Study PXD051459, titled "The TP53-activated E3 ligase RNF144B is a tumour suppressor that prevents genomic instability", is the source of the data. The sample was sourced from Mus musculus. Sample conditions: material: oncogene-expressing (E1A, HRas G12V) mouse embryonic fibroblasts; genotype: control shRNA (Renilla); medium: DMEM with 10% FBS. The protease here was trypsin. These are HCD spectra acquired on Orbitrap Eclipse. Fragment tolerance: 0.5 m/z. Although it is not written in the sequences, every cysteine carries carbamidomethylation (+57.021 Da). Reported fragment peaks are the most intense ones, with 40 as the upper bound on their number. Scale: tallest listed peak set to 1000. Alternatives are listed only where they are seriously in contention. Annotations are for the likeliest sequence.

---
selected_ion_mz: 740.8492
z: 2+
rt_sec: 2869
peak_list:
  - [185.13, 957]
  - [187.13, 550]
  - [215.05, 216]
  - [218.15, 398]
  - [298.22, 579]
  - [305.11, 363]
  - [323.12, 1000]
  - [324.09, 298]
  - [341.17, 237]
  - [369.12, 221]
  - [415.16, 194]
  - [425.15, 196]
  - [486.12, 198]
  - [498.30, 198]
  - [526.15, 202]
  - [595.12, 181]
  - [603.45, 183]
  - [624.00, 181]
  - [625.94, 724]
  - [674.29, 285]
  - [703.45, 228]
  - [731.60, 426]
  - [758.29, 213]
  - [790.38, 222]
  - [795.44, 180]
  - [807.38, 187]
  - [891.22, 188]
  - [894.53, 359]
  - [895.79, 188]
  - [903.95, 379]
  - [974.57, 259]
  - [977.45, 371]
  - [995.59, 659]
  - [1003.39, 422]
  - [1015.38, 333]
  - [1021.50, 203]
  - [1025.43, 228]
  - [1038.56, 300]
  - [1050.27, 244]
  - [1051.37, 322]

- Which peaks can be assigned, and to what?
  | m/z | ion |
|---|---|
| 185.13 | b_2 |
| 298.22 | b_3 |
| 305.11 | y_3-H2O |
| 323.12 | y_3 |
| 341.17 | a_4 |
| 369.12 | b_4 |
| 486.12 | y_4 |
| 498.30 | b_10^2 |
| 603.45 | b_6 |
| 674.29 | b_7 |
| 703.45 | a_8 |
| 731.60 | parent-H2O^2 |
| 807.38 | y_7 |
| 894.53 | b_9 |
| 995.59 | b_10 |
| 1015.38 | y_9 |

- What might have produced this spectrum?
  {"AIIAPHAGYTYCGS": "99%"}

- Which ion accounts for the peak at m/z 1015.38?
  m/z 1015.38 = y_9; the last 9 residues (HAGYTYCGS), charge 1+.

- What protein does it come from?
  Protein MEMO1 (Memo1, Q91VH6), residues 44 to 57.

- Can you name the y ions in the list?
  y3, y4, y7 and y9.